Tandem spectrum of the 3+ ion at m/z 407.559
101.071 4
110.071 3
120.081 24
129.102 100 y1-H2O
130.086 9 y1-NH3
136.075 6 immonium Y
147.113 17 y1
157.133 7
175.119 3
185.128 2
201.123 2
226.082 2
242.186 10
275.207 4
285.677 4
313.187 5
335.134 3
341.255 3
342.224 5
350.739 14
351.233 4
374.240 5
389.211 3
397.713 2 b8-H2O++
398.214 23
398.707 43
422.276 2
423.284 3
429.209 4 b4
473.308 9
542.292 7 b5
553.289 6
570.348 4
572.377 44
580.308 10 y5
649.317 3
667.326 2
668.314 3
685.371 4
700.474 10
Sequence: NKGELVGNYVK
Estimated probability: 0.90
Mods: none
Elemental formula: C54H89N15O17
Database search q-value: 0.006
Measured neutral mass: 1219.655 Da

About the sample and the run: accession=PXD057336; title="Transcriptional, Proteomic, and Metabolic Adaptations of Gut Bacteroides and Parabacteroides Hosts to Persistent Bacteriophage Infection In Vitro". Digestion: trypsin. Data were collected with HCD fragmentation on Orbitrap Exploris 480.